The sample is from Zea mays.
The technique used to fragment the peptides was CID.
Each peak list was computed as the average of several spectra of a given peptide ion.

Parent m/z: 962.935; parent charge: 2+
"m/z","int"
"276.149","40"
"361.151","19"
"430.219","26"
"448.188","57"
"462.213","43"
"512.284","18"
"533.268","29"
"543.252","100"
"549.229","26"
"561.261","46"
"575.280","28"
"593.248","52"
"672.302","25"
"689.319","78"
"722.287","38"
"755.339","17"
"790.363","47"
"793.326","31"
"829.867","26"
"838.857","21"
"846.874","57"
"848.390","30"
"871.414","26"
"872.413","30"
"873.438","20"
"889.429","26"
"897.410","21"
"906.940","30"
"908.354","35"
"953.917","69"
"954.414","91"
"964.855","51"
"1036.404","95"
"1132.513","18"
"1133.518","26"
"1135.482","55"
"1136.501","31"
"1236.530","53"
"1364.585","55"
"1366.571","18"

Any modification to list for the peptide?
Negative.

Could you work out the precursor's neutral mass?
The neutral mass is 1923.855 Da, from (m/z − 1.00728) × 2.

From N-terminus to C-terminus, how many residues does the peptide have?
The peptide is 17 residues long.

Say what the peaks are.
y2 +EK at 276.149, y4 +GE at 462.213, y5 +M at 593.248, y6 +E at 722.287, y7 +A at 793.326, y8 +D at 908.354, y9 +Q at 1036.404, y10 +V at 1135.482, y11 +T at 1236.530, y12 +Q at 1364.585, y15 2+ +QSL at 846.874, b3 +TMQ at 361.151, b4 +S at 448.188, b5 +L at 561.261, b6 +Q at 689.319, b7 +T at 790.363, b8 +V at 889.429, b10 +QD at 1132.513, b5-H2O at 543.252, b6-NH3 at 672.302, b8-H2O at 871.414, b8-NH3 at 872.413, a5 at 533.268, prec-H2O 2+ at 953.917, prec-NH3 2+ at 954.414, internal SLQT at 430.219, y10 13C at 1136.501

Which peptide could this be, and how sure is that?
TMQSLQTVQDAEMGEEK - almost certain, 99%

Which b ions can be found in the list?
b3, b4, b5, b6, b7, b8 and b10.

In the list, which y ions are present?
y2, y4, y5, y6, y7, y8, y9, y10, y11, y12 and y15.